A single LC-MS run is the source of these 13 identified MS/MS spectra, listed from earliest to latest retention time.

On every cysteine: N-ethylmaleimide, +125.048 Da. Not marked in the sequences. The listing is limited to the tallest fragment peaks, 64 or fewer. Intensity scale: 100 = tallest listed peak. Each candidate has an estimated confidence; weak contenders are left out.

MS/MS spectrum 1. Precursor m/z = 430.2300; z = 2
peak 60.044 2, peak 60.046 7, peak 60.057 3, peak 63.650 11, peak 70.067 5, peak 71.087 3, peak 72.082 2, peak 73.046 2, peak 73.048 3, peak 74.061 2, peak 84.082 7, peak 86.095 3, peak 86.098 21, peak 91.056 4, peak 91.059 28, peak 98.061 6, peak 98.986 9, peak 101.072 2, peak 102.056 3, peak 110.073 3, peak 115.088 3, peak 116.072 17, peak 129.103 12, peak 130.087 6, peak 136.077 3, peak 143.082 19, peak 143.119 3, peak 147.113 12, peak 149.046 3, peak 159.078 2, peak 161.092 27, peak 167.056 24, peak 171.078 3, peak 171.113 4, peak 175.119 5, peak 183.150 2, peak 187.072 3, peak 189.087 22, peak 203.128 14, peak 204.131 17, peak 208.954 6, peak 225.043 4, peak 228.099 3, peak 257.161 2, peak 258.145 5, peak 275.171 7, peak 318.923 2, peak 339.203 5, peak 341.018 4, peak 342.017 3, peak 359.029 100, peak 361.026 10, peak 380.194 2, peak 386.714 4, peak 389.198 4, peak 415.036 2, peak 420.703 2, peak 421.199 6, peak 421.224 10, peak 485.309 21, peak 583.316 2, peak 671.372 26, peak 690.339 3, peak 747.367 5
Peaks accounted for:
147.113  y1+ +K
275.171  y2+ +Q
485.309  y4+ +PI
671.372  y6+ +GE
386.714  y7++ +T
189.087  b2+ +ST
129.103  y1-H2O+
130.087  y1-NH3+
257.161  y2-H2O+
258.145  y2-NH3+
171.078  b2-H2O+
228.099  b3-H2O+
60.044  a1+
161.092  a2+
421.224  parent-H2O++
339.203  internal PIQ
70.067  imm. P
74.061  imm. T
84.082  imm. K-NH3
86.098  imm. L/I
101.072  imm. Q
102.056  imm. E
Top candidate: STGEPIQK (confidence 0.99)
Chemical formula: C36H62N10O14
Precursor mass error: +0.9 ppm
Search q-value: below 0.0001

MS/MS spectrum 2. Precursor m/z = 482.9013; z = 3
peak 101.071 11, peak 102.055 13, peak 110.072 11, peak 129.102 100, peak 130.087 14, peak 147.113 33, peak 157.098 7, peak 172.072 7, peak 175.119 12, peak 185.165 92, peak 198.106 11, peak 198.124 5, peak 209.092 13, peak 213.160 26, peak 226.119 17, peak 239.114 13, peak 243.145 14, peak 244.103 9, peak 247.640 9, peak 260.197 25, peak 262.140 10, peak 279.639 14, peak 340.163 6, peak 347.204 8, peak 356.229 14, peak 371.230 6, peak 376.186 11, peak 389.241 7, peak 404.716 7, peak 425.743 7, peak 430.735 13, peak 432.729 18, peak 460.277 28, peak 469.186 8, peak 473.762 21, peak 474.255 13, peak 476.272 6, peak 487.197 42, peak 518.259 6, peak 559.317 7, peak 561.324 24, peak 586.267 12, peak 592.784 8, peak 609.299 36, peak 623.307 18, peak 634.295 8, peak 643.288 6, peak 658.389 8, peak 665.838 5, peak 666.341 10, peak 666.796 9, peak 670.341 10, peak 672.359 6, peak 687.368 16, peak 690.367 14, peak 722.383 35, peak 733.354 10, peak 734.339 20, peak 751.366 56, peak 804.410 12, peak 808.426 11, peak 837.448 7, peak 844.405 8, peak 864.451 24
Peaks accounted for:
147.113  y1+ +K
260.197  y2+ +L
389.241  y3+ +E
460.277  y4+ +A
561.324  y5+ +T
690.367  y6+ +E
804.410  y7+ +N
239.114  b2+ +TH
340.163  b3+ +T
487.197  b4+ +M[Oxidation]
244.103  b4++
586.267  b5+ +V
643.288  b6+ +G
129.102  y1-H2O+
130.087  y1-NH3+
371.230  y3-H2O+
672.359  y6-H2O+
844.405  y8-NH3+
469.186  b4-H2O+
102.055  imm. E
110.072  imm. H
Top candidate: THTM[Oxidation]VGNETAELK (confidence 0.99)
Chemical formula: C59H99N17O23S
Precursor mass error: +0.0 ppm
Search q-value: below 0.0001
Likely co-fragmented peptide: VLQM[Oxidation]TIDK (2+), giving b2+ 213.160, y2+ 262.140, y4+ 476.272, y5+ 623.307, y6+ 751.366, y7+ 864.451

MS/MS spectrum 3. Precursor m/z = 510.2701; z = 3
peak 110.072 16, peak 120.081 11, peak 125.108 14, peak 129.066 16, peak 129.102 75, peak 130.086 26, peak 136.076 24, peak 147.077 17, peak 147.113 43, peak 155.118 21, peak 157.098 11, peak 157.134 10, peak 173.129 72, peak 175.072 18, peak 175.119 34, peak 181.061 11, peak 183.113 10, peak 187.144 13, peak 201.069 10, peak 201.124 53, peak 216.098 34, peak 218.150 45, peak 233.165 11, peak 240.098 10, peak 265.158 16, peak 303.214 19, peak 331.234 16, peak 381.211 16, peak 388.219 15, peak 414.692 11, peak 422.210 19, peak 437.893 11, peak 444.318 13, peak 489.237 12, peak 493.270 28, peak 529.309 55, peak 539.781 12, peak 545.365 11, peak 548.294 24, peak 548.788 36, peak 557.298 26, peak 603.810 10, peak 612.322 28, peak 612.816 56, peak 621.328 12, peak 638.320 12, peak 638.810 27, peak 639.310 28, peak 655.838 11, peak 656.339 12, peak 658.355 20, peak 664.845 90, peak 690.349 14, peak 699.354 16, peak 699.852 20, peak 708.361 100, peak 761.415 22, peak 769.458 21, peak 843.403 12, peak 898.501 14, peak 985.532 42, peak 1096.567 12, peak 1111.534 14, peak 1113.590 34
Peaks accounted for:
147.113  y1+ +K
218.150  y2+ +A
331.234  y3+ +L
444.318  y4+ +L
545.365  y5+ +T
769.458  y7+ +SH
898.501  y8+ +E
985.532  y9+ +S
493.270  y9++
1113.590  y10+ +Q
557.298  y10++
621.328  y11++ +Q
664.845  y12++ +S
708.361  y13++ +S
201.124  b2+ +LS
129.102  y1-H2O+
130.086  y1-NH3+
1096.567  y10-NH3+
548.294  y10-H2O++
548.788  y10-NH3++
612.322  y11-H2O++
612.816  y11-NH3++
655.838  y12-H2O++
699.354  y13-H2O++
699.852  y13-NH3++
183.113  b2-H2O+
173.129  a2+
147.077  internal SS-CO
175.072  internal SS
216.098  internal SQ
110.072  imm. H
656.339  y12-H2O++ 13C
Top candidate: LSSQQSESHTLLAK (confidence 0.99)
Chemical formula: C64H109N19O24
Precursor mass error: -0.5 ppm
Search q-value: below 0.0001

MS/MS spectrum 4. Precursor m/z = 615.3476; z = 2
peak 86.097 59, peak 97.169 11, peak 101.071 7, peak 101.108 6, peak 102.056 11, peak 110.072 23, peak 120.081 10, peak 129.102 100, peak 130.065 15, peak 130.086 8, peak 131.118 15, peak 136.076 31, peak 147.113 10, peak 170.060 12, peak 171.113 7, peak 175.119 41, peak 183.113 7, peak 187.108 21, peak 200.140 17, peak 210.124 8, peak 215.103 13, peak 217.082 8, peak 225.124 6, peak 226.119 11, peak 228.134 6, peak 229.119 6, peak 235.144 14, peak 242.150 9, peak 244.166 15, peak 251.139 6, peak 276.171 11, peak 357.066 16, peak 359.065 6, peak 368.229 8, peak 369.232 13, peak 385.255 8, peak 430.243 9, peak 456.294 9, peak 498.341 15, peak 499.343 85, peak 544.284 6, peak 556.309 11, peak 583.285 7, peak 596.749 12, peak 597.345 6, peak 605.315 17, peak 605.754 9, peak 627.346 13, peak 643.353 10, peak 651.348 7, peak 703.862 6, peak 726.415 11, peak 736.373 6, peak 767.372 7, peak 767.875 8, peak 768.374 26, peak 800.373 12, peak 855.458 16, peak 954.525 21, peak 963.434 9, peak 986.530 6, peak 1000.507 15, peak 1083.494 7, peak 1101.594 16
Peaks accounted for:
147.113  y1+ +K
244.166  y2+ +P
556.309  y5+ +PTN
627.346  y6+ +A
726.415  y7+ +V
855.458  y8+ +E
954.525  y9+ +V
1101.594  y10+ +F
276.171  b2+ +KF
986.530  b9+
129.102  y1-H2O+
130.086  y1-NH3+
101.108  a1+
102.056  imm. E
120.081  imm. F
Top candidate: KFVEVAPTNPK (confidence 0.99)
Chemical formula: C57H92N14O16
Precursor mass error: -0.8 ppm
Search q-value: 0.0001

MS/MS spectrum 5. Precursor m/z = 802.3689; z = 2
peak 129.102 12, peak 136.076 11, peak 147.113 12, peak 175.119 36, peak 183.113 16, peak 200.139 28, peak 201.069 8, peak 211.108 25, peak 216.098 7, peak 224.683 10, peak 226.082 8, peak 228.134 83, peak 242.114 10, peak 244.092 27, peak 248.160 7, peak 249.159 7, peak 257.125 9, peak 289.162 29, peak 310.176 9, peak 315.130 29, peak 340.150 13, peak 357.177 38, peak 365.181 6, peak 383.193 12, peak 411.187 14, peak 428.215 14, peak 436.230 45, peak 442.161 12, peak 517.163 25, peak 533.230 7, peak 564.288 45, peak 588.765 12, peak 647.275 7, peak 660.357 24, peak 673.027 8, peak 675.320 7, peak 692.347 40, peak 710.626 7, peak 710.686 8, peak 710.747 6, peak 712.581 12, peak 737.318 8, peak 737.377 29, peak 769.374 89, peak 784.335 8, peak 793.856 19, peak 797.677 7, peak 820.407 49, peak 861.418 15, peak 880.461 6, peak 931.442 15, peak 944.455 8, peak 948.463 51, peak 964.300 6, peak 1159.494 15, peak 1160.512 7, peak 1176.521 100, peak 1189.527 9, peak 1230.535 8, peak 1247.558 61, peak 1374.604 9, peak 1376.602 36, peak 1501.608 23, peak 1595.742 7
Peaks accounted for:
175.119  y1+ +R
289.162  y2+ +N
436.230  y3+ +F
564.288  y4+ +Q
692.347  y5+ +Q
820.407  y6+ +Q
948.463  y7+ +Q
1176.521  y8+ +C
588.765  y8++
1247.558  y9+ +A
1376.602  y10+ +E
228.134  b2+ +LN
357.177  b3+ +E
428.215  b4+ +A
784.335  b6+ +CQ
675.320  y5-NH3+
931.442  y7-NH3+
1159.494  y8-NH3+
1230.535  y9-NH3+
737.318  y11-NH3++
211.108  b2-NH3+
340.150  b3-NH3+
411.187  b4-NH3+
200.139  a2+
793.856  parent-NH3++
216.098  internal NE-CO
226.082  internal NE-H2O
244.092  internal NE
257.125  internal QQ
315.130  internal NEA
Top candidate: LNEACQQQQFNR (confidence 0.99)
Chemical formula: C66H102N22O23S
Precursor mass error: +1.5 ppm
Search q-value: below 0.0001

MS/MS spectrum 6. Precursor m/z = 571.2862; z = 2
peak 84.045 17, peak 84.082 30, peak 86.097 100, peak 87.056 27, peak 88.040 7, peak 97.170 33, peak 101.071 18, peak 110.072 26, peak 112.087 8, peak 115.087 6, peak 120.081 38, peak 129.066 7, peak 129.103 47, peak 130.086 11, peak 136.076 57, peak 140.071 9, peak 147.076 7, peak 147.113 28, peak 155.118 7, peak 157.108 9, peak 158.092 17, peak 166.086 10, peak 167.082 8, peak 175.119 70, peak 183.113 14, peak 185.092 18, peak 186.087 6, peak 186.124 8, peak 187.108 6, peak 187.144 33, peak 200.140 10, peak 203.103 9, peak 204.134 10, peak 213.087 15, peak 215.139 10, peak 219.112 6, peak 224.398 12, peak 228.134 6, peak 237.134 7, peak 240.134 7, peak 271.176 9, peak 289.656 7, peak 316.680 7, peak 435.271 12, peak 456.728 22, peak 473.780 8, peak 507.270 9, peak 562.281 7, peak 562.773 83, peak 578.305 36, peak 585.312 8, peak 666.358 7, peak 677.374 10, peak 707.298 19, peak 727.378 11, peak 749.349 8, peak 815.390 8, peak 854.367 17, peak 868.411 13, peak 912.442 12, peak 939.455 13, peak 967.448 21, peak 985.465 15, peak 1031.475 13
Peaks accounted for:
175.119  y1+ +R
435.271  y3+ +FL
727.378  y5+ +YE
985.465  y7+ +EE
707.298  b5+
854.367  b6+ +F
967.448  b7+ +L
157.108  y1-H2O+
158.092  y1-NH3+
271.176  y2-NH3+
939.455  a7+
562.281  parent-H2O++
562.773  parent-NH3++
84.045  imm. E-H2O
86.097  imm. L/I
112.087  imm. R-NH3
120.081  imm. F
136.076  imm. Y
Top candidate: REEYEFLR (confidence 0.99)
Chemical formula: C51H76N14O16
Precursor mass error: +1.3 ppm
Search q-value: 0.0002

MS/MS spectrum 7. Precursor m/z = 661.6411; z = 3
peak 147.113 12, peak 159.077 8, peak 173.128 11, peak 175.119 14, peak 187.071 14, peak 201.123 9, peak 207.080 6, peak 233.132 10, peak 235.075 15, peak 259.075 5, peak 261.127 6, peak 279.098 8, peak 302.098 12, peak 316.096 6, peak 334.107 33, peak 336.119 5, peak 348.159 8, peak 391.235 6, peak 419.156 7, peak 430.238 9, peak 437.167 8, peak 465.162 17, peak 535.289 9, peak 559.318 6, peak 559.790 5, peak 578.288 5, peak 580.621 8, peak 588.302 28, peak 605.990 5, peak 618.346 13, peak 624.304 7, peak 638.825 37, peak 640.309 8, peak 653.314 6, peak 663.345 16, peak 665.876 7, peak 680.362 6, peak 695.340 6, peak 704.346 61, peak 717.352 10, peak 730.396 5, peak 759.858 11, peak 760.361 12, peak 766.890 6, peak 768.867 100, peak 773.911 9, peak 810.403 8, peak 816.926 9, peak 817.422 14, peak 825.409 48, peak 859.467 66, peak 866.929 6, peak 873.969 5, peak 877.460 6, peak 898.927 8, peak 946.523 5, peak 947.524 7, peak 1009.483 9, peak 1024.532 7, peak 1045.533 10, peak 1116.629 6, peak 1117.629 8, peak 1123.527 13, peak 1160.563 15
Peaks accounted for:
175.119  y1+ +R
559.790  y11++
588.302  y12++ +G
638.825  y13++ +T
704.346  y14++ +M
768.867  y15++ +E
825.409  y16++ +I
898.927  y17++ +M[Oxidation]
187.071  b2+ +GE
334.107  b3+ +M[Oxidation]
695.340  y14-H2O++
759.858  y15-H2O++
866.929  y17-CH4SO++
316.096  b3-H2O+
159.077  a2+
640.309  parent-CH4SO+++
233.132  internal M[Oxidation]I-CO
261.127  internal M[Oxidation]I
419.156  internal EMTG
760.361  y15-H2O++ 13C
Top candidate: GEM[Oxidation]IEMTGTMSGGGSRPIR (confidence 0.90)
Chemical formula: C78H135N25O29S3
Precursor mass error: -0.2 ppm
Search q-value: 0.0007

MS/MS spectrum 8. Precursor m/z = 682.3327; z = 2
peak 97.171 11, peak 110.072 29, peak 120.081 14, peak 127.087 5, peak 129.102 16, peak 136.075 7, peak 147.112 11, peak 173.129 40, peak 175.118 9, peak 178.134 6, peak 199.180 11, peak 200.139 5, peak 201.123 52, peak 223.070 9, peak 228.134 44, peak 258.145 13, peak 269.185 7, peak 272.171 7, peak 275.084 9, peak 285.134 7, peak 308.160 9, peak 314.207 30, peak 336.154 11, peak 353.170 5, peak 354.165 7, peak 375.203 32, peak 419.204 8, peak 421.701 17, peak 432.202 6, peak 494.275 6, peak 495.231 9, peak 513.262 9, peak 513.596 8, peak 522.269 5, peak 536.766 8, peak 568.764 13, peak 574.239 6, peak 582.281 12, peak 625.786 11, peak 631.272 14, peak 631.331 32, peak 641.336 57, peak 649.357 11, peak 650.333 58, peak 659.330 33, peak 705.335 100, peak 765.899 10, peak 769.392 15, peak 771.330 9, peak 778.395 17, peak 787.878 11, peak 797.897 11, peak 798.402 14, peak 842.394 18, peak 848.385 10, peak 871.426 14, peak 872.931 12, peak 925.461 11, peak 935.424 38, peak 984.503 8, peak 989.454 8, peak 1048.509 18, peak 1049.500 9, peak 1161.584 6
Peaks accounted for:
175.118  y1+ +R
705.335  y7+
353.170  y7++
842.394  y8+ +H
421.701  y8++
989.454  y9+ +F
495.231  y9++
568.764  y10++ +F
625.786  y11++ +N
228.134  b2+ +IN
375.203  b3+ +F
522.269  b4+ +F
659.330  b5+ +H
641.336  y7-CH4SO+
778.395  y8-CH4SO+
925.461  y9-CH4SO+
536.766  y10-CH4SO++
200.139  a2+
494.275  a4+
631.331  a5+
650.333  parent-CH4SO++
432.202  internal FFH
110.072  imm. H
120.081  imm. F
Top candidate: INFFHPGATM[Oxidation]GR (confidence 0.99)
Chemical formula: C61H90N18O16S
Precursor mass error: +0.4 ppm
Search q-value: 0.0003
Likely co-fragmented peptide: TVIISSNIDM[Oxidation]PR (2+), giving b2+ 201.123, y2+ 272.171, b3+ 314.207, y3+ 419.204, y7+ 848.385, y8+ 935.424, y9+ 1048.509, y10+ 1161.584

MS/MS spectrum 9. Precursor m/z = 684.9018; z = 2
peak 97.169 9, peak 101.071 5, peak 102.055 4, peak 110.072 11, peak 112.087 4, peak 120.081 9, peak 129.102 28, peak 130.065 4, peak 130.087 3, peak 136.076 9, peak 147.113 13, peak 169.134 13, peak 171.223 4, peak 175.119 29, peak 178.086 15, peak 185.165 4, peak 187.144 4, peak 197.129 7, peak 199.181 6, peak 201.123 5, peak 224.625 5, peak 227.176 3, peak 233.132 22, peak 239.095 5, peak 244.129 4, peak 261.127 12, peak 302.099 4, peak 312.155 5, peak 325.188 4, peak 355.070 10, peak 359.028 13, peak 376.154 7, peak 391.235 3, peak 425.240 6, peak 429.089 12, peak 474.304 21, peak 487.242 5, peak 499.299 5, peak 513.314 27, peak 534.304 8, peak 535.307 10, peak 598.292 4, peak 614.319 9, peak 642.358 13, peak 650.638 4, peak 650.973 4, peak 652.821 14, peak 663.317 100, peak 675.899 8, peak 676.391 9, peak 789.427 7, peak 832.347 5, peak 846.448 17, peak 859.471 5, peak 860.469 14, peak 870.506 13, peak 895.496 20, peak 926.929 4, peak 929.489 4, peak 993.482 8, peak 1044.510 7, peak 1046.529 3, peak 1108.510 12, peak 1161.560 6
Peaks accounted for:
175.119  y1+ +R
474.304  y4+ +LVS
870.506  y8+
244.129  b3+ +VGS
499.299  b5+ +VR
895.496  b9+
642.358  y6-H2O+
325.188  b4-H2O+
129.102  a2+
675.899  parent-H2O++
676.391  parent-NH3++
112.087  imm. R-NH3
Top candidate: VGSVRPIADLVSR (confidence 0.90)
Chemical formula: C59H105N19O18
Precursor mass error: +0.4 ppm
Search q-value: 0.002

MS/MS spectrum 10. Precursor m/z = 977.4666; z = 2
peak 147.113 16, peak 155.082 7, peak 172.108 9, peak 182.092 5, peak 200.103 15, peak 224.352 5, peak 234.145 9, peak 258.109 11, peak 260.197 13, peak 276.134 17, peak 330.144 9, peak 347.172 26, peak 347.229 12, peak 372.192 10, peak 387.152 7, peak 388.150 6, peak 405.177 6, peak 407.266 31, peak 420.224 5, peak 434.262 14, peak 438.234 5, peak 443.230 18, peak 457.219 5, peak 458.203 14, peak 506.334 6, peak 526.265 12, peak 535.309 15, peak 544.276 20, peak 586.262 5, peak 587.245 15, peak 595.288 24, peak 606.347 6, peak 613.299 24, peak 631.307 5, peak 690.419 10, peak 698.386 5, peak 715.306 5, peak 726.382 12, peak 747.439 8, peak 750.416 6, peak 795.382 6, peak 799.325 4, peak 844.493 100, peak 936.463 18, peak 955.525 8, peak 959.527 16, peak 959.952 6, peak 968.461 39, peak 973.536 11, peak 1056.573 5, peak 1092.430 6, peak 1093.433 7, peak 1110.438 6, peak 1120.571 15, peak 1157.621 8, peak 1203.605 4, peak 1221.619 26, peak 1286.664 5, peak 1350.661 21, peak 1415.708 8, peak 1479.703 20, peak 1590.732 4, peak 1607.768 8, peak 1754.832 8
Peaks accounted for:
147.113  y1+ +K
260.197  y2+ +L
407.266  y3+ +F
506.334  y4+ +V
690.419  y6+ +PS
747.439  y7+ +G
844.493  y8+ +P
973.536  y9+ +E
1120.571  y10+ +M[Oxidation]
1221.619  y11+ +T
1350.661  y12+ +E
1479.703  y13+ +E
1607.768  y14+ +Q
1754.832  y15+ +F
200.103  b2+ +QA
347.172  b3+ +F
1110.438  b9+
955.525  y9-H2O+
1056.573  y10-CH4SO+
1157.621  y11-CH4SO+
1203.605  y11-H2O+
1286.664  y12-CH4SO+
1415.708  y13-CH4SO+
1590.732  y14-NH3+
795.382  y14-H2O++
182.092  b2-H2O+
330.144  b3-NH3+
457.219  b4-H2O+
458.203  b4-NH3+
586.262  b5-H2O+
587.245  b5-NH3+
715.306  b6-H2O+
1092.430  b9-H2O+
172.108  a2+
968.461  parent-H2O++
155.082  internal PG
258.109  internal QE
276.134  internal FQ
387.152  internal QEE
405.177  internal FQE
438.234  internal PGPSV
1093.433  b9-H2O+ 13C
Top candidate: QAFQEETM[Oxidation]EPGPSVFLK (confidence 0.99)
Chemical formula: C87H132N20O29S
Precursor mass error: -0.2 ppm
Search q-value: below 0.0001

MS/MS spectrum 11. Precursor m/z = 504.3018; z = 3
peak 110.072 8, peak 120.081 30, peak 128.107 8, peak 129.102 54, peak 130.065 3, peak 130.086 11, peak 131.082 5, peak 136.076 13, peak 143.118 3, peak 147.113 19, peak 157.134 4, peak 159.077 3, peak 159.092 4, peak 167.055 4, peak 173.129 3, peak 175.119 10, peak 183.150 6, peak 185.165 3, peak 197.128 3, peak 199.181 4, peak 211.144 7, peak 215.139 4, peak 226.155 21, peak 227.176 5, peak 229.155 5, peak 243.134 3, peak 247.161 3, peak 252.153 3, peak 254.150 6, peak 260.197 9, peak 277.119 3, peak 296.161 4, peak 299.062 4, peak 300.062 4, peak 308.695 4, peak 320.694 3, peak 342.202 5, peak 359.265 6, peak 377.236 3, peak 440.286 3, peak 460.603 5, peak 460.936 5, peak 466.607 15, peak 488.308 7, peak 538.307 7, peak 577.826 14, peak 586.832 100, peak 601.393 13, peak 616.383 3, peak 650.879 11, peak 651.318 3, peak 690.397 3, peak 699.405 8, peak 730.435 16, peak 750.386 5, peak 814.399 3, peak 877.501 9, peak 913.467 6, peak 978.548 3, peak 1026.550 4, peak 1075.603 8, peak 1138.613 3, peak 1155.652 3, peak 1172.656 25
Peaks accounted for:
147.113  y1+ +K
260.197  y2+ +I
359.265  y3+ +V
488.308  y4+ +E
601.393  y5+ +I
730.435  y6+ +E
877.501  y7+ +F
978.548  y8+ +T
1075.603  y9+ +P
538.307  y9++
1172.656  y10+ +P
586.832  y10++
650.879  y11++ +K
699.405  y12++ +P
466.607  y12+++
211.144  b2+ +LP
129.102  y1-H2O+
130.086  y1-NH3+
577.826  y10-H2O++
690.397  y12-H2O++
616.383  b6-H2O+
308.695  b6-H2O++
183.150  a2+
215.139  internal EI-CO
226.155  internal PK
243.134  internal EI
277.119  internal FE
296.161  internal PPT
342.202  internal IEV
120.081  imm. F
Top candidate: LPKPPTFEIEVIK (confidence 0.99)
Chemical formula: C73H119N15O19
Precursor mass error: +1.9 ppm
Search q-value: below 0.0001

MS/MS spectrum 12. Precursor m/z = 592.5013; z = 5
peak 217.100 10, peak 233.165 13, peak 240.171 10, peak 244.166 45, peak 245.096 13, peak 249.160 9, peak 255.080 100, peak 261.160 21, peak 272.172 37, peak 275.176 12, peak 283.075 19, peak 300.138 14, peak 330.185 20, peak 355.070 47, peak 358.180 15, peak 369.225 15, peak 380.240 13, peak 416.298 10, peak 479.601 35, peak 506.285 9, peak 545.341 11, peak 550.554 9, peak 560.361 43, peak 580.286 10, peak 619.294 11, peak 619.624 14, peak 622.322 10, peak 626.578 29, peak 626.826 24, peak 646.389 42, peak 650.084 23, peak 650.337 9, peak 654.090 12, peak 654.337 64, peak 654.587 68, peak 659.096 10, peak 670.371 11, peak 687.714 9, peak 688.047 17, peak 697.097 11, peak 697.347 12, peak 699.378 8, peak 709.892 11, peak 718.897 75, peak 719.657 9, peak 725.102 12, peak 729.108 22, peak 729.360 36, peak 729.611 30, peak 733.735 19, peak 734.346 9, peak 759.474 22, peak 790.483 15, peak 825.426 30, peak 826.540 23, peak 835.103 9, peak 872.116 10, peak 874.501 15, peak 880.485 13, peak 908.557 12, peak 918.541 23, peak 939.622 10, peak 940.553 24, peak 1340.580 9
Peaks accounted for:
416.298  y3+ +KLR
545.341  y4+ +E
646.389  y5+ +T
759.474  y6+ +I
380.240  y6++
874.501  y7+ +D
506.285  y8++ +H
670.371  y11++ +SLQ
718.897  y12++ +P
479.601  y12+++
687.714  y17+++
835.103  y21+++
709.892  y12-H2O++
300.138  a2+
688.047  y17+++ 13C
Top candidate: CVQSSMHFLLNHPSLQHDITEKLR (confidence 0.90)
Chemical formula: C129H204N38O38S2
Precursor mass error: +2.1 ppm
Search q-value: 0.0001

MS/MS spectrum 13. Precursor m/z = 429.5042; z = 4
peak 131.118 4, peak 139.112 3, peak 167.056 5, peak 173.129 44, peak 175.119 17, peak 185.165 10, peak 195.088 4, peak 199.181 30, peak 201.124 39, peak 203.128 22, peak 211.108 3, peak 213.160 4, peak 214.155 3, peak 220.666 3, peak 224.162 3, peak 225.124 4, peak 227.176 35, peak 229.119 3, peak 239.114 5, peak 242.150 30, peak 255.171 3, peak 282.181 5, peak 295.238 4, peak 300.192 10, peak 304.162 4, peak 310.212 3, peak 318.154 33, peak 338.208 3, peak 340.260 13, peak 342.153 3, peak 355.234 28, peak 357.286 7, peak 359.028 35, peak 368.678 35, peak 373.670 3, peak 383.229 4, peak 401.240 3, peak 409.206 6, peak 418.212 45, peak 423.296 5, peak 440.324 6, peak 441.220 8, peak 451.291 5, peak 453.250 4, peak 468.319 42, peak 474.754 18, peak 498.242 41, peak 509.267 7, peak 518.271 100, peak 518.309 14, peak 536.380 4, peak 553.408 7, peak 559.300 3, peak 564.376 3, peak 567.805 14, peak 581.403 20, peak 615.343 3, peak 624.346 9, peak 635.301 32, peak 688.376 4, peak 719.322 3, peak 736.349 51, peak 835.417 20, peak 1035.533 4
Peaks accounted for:
175.119  y1+ +R
304.162  y2+ +E
441.220  y3+ +H
498.242  y4+ +G
635.301  y5+ +H
318.154  y5++
736.349  y6+ +T
368.678  y6++
835.417  y7+ +V
418.212  y7++
474.754  y8++ +L
1035.533  y9+ +S
518.271  y9++
567.805  y10++ +V
624.346  y11++ +L
688.376  y12++ +Q
227.176  b2+ +IL
340.260  b3+ +L
468.319  b4+ +Q
581.403  b5+ +L
719.322  y6-NH3+
409.206  y7-H2O++
509.267  y9-H2O++
615.343  y11-H2O++
451.291  b4-NH3+
564.376  b5-NH3+
199.181  a2+
440.324  a4+
553.408  a5+
173.129  internal SL-CO
185.165  internal LV-CO
195.088  internal HG
201.124  internal SL
213.160  internal LV
214.155  internal LQ-CO
239.114  internal TH
242.150  internal LQ
282.181  internal LVS-H2O
300.192  internal LVS
355.234  internal LLQ
401.240  internal SLVT
Top candidate: ILLQLVSLVTHGHER (confidence 0.99)
Chemical formula: C77H131N23O21
Precursor mass error: -0.8 ppm
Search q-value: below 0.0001

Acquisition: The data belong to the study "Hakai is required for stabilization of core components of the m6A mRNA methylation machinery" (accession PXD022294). The sample originates from Drosophila melanogaster. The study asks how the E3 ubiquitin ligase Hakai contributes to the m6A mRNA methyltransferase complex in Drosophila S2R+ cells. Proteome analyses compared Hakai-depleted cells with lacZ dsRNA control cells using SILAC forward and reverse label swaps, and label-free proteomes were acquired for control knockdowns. Conditions of this sample: strain: S2R+; material: cells; genotype: control knockdown (lacZ dsRNA). The protein sample was treated with trypsin for digestion. How were the spectra acquired? On Q Exactive Plus, using HCD.